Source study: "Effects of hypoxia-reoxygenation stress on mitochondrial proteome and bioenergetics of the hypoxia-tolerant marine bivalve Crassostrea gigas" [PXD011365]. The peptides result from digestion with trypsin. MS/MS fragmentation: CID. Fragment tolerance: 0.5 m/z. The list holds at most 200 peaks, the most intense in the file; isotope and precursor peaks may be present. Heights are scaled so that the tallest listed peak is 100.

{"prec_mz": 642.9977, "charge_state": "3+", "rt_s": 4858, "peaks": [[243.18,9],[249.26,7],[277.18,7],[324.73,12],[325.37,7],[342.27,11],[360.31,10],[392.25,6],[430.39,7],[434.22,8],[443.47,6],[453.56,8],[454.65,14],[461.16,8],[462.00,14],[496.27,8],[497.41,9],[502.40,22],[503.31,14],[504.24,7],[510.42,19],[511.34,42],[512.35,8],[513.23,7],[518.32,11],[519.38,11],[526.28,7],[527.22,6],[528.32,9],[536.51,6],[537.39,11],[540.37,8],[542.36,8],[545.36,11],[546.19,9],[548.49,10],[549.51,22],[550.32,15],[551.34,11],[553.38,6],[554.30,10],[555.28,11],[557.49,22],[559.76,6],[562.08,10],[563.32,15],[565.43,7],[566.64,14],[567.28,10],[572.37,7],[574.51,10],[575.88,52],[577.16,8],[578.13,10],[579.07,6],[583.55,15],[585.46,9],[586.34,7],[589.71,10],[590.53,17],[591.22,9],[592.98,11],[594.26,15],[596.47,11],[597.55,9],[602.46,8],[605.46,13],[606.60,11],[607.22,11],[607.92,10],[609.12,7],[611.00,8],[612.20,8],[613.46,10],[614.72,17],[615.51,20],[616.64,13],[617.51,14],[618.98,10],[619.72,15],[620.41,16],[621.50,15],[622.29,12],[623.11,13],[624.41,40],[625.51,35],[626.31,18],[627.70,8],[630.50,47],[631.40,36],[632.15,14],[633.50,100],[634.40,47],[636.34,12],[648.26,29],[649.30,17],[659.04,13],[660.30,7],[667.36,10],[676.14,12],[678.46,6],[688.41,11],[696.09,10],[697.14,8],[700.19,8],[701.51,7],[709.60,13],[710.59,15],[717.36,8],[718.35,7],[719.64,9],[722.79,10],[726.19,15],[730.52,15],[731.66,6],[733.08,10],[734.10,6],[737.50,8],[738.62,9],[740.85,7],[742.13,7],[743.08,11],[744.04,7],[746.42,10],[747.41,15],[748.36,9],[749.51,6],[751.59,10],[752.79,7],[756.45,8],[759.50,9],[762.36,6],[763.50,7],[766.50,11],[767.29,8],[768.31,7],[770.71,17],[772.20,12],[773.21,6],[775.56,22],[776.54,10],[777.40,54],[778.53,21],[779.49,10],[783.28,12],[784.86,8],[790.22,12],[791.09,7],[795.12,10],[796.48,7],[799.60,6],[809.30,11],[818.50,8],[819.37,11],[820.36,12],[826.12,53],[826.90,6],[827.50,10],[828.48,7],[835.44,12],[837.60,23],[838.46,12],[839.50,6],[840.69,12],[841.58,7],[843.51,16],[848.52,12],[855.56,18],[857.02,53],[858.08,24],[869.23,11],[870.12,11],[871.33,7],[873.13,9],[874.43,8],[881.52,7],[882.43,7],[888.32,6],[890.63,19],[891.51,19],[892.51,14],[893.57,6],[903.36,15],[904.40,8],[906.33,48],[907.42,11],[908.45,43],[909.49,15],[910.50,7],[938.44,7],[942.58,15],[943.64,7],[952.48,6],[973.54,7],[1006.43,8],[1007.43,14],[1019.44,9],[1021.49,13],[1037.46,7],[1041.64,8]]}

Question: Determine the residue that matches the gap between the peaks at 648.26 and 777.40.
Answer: Difference 129.14, in line with glutamate (E) (residue mass 129.04).

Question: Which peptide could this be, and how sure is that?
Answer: LVEAHTSVALEEPFDAAK [secure]

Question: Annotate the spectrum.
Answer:
342.27	b(3)
510.42	y(9)^2
511.34	b(10)^2
575.88	b(11)^2
648.26	y(6)
777.40	y(7)
778.53	y(7) isotope
855.56	b(16)^2
906.33	y(8)
908.45	b(9)
909.49	b(9) isotope
1019.44	y(9)
1021.49	b(10)

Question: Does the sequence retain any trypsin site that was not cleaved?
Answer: No.

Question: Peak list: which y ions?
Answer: y6, y7, y8 and y9.